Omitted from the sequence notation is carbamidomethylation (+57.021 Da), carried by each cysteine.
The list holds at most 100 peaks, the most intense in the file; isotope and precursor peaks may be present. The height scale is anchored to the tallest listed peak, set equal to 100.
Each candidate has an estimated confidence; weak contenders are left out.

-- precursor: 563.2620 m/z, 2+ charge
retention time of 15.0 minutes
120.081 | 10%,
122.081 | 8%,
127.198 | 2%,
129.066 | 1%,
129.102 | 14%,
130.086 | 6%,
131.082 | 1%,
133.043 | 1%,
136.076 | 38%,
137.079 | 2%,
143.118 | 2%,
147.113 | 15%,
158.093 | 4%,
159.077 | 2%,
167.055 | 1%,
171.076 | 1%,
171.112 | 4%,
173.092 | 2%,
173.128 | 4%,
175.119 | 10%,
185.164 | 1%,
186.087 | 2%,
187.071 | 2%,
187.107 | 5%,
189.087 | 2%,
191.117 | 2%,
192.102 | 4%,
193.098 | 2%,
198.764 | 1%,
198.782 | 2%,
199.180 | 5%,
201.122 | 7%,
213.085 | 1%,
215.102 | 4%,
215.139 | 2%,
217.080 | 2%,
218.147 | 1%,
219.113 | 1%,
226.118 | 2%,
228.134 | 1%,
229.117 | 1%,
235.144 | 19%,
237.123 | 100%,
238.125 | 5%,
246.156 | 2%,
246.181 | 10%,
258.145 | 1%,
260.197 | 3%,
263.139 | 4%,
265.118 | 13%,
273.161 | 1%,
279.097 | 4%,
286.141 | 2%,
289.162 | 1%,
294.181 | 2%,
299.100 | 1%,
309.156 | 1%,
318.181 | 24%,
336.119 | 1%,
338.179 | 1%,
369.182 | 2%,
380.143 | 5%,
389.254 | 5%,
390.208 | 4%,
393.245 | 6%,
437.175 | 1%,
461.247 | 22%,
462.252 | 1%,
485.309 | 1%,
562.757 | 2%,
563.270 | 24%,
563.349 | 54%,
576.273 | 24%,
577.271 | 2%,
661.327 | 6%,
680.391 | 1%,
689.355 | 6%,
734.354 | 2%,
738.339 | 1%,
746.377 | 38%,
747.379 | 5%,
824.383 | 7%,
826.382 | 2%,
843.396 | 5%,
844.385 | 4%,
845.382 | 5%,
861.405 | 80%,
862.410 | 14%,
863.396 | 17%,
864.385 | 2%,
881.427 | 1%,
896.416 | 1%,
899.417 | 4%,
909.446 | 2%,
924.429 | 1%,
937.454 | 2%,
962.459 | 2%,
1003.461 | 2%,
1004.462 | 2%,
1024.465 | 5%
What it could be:
1. TYDGLDATNR | 0.99
Modifications: none; Chemical formula: C46H72N14O19; Calculated monoisotopic mass: 1124.5098 Da; Bond coverage: 9 of 9; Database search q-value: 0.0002; Taxon: Stylophora pistillata; Precursor neutral mass: 1124.509 Da; Stretches of unproven order: none
Peak assignments: 136.076 immonium Y, 137.079 immonium Y isotope, 143.118 int GL-28, 158.093 y1-17, 159.077 int DA-28, 171.112 int GL, 173.092 int AT, 175.119 y1, 187.071 int DA, 201.122 int LD-28, 229.117 int LD, 237.123 a2, 238.125 a2 isotope, 265.118 b2, 279.097 int YD, 286.141 int DGL, 289.162 y2, 336.119 int YDG, 380.143 b3, 390.208 y3, 461.247 y4, 462.252 y4 isotope, 576.273 y5, 577.271 y5 isotope, 689.355 y6, 746.377 y7, 747.379 y7 isotope, 843.396 y8-18, 844.385 y8-17, 861.405 y8, 862.410 y8 isotope, 1024.465 y9

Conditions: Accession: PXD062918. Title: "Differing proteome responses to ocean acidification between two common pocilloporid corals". Source organism: Stylophora pistillata. Recorded for this sample: material: whole body tissue; treatment: seawater pCO2 ~480 ppm (control); time: 62 days; medium: seawater at 28 C; method: Q Exactive HF, label-free. Digested with trypsin. Fragmentation mode: HCD.